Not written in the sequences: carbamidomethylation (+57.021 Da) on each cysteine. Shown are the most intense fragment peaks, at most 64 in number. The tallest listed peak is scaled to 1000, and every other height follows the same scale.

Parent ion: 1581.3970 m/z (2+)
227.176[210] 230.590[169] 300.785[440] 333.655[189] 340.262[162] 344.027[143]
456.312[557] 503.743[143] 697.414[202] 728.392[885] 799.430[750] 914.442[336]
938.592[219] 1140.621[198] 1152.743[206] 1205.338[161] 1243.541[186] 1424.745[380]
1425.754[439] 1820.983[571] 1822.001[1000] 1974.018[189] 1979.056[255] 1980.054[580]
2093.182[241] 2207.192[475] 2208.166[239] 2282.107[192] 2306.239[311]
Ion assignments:
728.392 y7
799.430 y8
914.442 y9
1140.621 y11
1820.983 y18
1979.056 y20
227.176 b2
340.262 b3
1822.001 y18 13C
1980.054 y20 13C
Peptide matches:
* LLLFSPSVVNLGTPLSVGVQLLDAPAGQEVK (90%)
Formula: C145H241N35O43
Theoretical neutral mass: 3160.7748 Da
Intensity explained: 49%
Neutral mass: 3160.779 Da
Stretches of unproven order: F4-L11, G12-T13, P14-Q20, P25-K31

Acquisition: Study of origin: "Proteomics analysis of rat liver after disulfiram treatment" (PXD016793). Source species: Rattus norvegicus. The sample: strain: Sprague-Dawley; material: liver; treatment: disulfiram; dose: 100 mg/kg body weight; medium: standard diet; time: 12 weeks. Protease used: trypsin. Mass spectrometer: Q Exactive. Fragmentation method: HCD.